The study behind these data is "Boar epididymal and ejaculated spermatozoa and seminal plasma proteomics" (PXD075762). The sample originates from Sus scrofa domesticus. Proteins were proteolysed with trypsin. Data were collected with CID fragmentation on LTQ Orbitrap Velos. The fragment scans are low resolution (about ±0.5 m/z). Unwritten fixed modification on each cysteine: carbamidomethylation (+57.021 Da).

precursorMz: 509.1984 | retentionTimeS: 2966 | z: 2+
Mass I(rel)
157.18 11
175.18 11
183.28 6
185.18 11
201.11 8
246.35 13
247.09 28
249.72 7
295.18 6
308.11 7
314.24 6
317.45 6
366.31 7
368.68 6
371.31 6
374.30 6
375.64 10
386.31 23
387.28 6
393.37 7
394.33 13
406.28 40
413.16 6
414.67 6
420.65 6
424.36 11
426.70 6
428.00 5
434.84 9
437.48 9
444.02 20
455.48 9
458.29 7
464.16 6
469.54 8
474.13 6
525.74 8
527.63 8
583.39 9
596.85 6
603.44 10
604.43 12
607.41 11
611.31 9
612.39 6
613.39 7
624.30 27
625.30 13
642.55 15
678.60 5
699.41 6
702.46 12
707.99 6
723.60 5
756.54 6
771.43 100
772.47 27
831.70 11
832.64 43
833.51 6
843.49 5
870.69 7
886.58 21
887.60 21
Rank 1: MDFW[+31.9898]CAR - 90%
Modified residues: dioxidation on W4
Share of listed intensity explained: 44%
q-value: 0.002
Precursor neutral mass: 1016.382 Da
Order not shown by the fragments: none
Fragment annotation:
157.18 y1-H2O
175.18 y1
246.35 y2
247.09 b2
366.31 a3
386.31 y5^2
394.33 b3
406.28 y3
444.02 y6^2
607.41 y4-NH3
624.30 y4
625.30 y4+i
771.43 y5
843.49 b6
886.58 y6